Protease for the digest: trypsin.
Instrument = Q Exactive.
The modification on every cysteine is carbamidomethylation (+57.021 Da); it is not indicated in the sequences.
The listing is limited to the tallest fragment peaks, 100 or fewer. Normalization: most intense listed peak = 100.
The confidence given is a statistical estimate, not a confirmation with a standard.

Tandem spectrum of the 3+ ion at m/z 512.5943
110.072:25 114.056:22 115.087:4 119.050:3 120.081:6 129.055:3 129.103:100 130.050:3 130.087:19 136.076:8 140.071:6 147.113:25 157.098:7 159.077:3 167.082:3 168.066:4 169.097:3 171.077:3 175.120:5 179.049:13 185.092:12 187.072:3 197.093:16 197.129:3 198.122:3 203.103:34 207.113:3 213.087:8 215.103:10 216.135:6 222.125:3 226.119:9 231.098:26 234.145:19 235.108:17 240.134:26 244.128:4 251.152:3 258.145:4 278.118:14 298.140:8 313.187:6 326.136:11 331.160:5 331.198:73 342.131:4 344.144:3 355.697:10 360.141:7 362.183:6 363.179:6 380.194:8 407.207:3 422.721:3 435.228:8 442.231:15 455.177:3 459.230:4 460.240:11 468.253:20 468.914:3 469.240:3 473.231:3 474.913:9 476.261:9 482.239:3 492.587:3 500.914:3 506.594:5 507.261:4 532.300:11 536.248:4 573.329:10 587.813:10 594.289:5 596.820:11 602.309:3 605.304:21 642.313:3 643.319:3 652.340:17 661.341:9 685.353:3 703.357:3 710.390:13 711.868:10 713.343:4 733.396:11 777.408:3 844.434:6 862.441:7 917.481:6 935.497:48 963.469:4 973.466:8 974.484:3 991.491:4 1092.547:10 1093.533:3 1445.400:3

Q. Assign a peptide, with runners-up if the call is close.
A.
* (ac)-ATEEKPQHLEPSK, 99%

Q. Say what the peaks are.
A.
110.072 → Imm-H
114.056 → b1
129.103 → y1-H2O
130.087 → y1-NH3
147.113 → y1
157.098 → y3-H2O 2+
167.082 → internal-PS-H2O
185.092 → internal-PS
197.093 → b2-H2O
198.122 → internal-PQ-CO
203.103 → internal-TE-CO
213.087 → internal-TE-H2O
215.103 → b2
216.135 → y2-H2O
226.119 → internal-PQ
231.098 → internal-TE
234.145 → y2
240.134 → internal-EK-H2O
251.152 → internal-HL
258.145 → internal-EK
313.187 → y3-H2O
326.136 → b3-H2O
331.198 → y3
342.131 → internal-TEE-H2O
344.144 → b3
355.697 → y6 2+
360.141 → internal-TEE
362.183 → internal-HLE-H2O
363.179 → internal-PQH
380.194 → internal-HLE
442.231 → y4-H2O
455.177 → b4-H2O
460.240 → y4
468.253 → y8 2+
473.231 → b8-H2O 2+
474.913 → y12 3+
476.261 → internal-PQHL
482.239 → b8 2+
506.594 → parent-H2O 3+
532.300 → y9 2+
573.329 → y5
587.813 → y10-H2O 2+
594.289 → b10-H2O 2+
596.820 → y10 2+
605.304 → internal-PQHLE
643.319 → b11-NH3 2+
652.340 → y11-H2O 2+
661.341 → y11 2+
703.357 → y12-NH3 2+
710.390 → y6
711.868 → y12 2+
917.481 → y8-H2O
935.497 → y8
963.469 → b8